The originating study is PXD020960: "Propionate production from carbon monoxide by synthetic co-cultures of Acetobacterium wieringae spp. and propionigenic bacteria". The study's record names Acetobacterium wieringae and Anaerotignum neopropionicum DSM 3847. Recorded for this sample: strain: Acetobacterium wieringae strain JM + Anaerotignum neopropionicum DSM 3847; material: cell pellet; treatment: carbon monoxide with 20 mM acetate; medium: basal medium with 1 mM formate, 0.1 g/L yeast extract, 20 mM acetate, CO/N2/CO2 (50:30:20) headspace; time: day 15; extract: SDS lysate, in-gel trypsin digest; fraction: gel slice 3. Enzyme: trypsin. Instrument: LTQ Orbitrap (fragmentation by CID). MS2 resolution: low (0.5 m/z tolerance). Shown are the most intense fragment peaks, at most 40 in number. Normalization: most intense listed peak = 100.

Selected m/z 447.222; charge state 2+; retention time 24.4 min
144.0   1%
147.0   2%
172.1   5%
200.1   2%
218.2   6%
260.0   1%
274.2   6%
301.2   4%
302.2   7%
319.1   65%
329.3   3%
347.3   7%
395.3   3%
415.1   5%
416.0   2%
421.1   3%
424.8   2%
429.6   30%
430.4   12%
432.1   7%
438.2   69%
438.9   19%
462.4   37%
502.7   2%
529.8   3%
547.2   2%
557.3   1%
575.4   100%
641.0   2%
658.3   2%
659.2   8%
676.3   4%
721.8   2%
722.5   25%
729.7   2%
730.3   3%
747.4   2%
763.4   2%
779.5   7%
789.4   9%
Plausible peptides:
  NGFLDEAK [99%]
Modifications: none; Monoisotopic mass: 892.4290 Da; Explained intensity: 75%; Cleavages seen: 7 of 7; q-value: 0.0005; Protein's organism: Acetobacterium wieringae; Neutral mass: 892.429 Da; Stretches of unproven order: none
Labelled peaks:
y5	575.4
p-H2O++	438.2
b3	319.1
y4	462.4
y6	722.5
b6-NH3	659.2
y7	779.5
b3-NH3	302.2
y3	347.3
y2	218.2
b2	172.1
b6	676.3
b3-H2O	301.2
y3-H2O	329.3
b7-NH3	730.3
b7	747.4
y1	147.0
b5	547.2